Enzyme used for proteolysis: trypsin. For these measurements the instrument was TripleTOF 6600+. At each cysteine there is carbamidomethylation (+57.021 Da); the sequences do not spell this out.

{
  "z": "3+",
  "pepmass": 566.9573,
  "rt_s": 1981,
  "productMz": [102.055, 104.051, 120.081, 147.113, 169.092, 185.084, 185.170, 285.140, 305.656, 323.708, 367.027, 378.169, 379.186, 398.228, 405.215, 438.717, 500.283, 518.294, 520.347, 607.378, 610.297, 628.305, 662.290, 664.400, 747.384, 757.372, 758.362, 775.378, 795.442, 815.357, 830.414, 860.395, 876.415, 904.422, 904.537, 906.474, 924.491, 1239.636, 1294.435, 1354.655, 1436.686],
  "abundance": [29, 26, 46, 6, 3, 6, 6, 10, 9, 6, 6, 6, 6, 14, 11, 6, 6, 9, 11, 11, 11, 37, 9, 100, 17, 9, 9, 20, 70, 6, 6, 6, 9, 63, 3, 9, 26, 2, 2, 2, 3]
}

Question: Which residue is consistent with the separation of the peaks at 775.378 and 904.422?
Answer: The spacing of 129.044 matches glutamate (E), whose residue mass is 129.043.

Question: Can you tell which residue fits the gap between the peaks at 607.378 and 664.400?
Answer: Gap of 57.022 observed, consistent with residue mass 57.021 for glycine (G).

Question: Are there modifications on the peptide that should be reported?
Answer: No.

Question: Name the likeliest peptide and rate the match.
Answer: IHFTEFEMGSFLLK
Chance of being right: 99%

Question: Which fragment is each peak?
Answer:
- 102.06: imm E
- 104.05: imm M
- 120.08: imm F
- 147.11: y1
- 305.66: b5-18^2
- 379.19: b6-18^2
- 398.23: y7^2
- 405.22: int GSFL
- 520.35: y4
- 607.38: y5
- 610.30: b5-18
- 628.31: b5
- 664.40: y6
- 747.38: a6
- 757.37: b6-18
- 775.38: b6
- 795.44: y7
- 904.42: b7
- 906.47: y8-18
- 924.49: y8